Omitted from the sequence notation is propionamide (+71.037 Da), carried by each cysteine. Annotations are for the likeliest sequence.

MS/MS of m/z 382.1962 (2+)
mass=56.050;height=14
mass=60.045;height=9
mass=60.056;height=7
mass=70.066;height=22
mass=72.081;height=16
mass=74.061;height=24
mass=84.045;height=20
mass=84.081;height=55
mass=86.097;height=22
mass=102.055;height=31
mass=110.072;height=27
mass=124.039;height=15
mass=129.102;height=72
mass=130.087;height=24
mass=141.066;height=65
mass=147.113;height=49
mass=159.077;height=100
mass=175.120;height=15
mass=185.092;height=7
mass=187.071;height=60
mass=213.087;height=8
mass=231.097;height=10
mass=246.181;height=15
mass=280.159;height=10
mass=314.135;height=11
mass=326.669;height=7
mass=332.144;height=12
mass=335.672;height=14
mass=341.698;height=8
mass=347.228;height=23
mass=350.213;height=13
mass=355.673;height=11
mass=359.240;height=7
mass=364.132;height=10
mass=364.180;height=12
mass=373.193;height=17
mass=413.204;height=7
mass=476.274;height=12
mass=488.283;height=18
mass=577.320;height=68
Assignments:
mz,ion
72.08,V immonium
74.06,T immonium
84.05,E-18 immonium
84.08,K-17 immonium
102.06,E immonium
129.10,y1-18
130.09,y1-17
147.11,y1
159.08,a2
187.07,b2
213.09,ET-18 internal
231.10,ET internal
246.18,y2
280.16,y5-18^2+
314.14,TET-18 internal
332.14,TET internal
347.23,y3
373.19,precursor-18^2+
476.27,y4
577.32,y5
Best hit: GETETVK
Match probability: 98%
PTMs: none
Chemical formula: C31H54N8O14
Monoisotopic mass: 762.3759 Da
Error: +2.5 ppm
Share of listed intensity explained: 67%
Bonds covered: 5 of 6
Organism: Bos taurus
Residues whose order the peaks leave open: G1-E2

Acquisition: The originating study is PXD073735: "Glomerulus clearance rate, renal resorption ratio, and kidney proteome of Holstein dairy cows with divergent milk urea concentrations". The sample analysed here came from Bos taurus. The sample: strain: German Holstein; material: kidney cortex and medulla; medium: total mixed ration, 15% crude protein. Proteins were subjected to digestion with trypsin. Measured on Q Exactive HF.